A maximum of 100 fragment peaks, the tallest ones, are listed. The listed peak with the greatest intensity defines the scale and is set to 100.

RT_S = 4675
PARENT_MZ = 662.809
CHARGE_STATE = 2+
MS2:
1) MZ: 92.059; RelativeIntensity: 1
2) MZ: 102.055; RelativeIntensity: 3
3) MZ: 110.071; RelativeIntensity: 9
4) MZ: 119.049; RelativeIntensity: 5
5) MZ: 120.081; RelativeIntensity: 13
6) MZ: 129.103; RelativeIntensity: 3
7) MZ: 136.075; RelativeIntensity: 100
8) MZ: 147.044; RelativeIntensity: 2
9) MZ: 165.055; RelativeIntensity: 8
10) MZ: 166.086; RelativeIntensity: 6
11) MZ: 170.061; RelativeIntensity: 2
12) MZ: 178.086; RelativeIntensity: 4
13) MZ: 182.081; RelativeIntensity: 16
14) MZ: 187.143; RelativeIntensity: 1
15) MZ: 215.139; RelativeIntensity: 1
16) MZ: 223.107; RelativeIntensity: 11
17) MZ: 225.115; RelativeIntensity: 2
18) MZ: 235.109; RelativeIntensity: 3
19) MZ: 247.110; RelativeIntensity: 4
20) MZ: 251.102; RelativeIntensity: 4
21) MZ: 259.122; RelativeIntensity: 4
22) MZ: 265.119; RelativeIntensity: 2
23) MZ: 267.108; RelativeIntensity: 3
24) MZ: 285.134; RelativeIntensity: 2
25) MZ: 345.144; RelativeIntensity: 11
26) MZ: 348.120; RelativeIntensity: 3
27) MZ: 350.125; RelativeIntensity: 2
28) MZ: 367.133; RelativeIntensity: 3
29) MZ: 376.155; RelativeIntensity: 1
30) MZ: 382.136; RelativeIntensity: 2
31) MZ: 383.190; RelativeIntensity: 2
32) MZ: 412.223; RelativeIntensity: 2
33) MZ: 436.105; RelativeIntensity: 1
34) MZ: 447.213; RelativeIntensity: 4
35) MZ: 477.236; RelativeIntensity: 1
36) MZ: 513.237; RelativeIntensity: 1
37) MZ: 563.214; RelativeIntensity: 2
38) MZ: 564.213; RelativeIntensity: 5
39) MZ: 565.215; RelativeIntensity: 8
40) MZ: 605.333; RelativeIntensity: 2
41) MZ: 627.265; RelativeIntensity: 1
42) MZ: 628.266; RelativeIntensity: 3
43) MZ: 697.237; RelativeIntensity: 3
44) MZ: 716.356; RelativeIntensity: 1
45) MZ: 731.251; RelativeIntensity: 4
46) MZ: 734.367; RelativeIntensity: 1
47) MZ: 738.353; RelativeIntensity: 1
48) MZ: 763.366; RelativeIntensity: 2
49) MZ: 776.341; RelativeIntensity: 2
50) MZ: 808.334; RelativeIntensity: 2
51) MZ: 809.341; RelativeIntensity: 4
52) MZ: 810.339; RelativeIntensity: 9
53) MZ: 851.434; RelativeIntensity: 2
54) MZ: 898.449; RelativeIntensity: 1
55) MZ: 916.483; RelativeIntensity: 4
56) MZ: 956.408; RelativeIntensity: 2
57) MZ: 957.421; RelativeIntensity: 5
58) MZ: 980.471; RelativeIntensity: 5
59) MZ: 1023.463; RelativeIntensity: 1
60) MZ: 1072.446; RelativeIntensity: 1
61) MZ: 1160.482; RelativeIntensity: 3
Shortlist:
#1 VM(+15.99)EKSFLEYY	0.99
Modified residues: oxidation on M2 | Molecular formula: C62H89N11O19S | Observed mass: 1323.603 Da | Residues whose order the peaks leave open: V1-M2, K4-F6
Ions assigned: 102.055: imm E | 120.081: imm F | 136.075: imm Y | 182.081: y1 | 235.109: internal-SF | 247.110: b2 | 345.144: y2 | 376.155: b3 | 477.236: internal-SFLE | 738.353: b6 | 851.434: b7 | 916.483: b8-CH4SO | 980.471: b8

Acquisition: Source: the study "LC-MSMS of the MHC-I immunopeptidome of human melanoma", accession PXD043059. Source organism: Homo sapiens. Conditions of this sample: extract: MHC class I immunoprecipitated peptides. Take into account that no protease digestion was applied to these peptides. Instrument = orbitrap.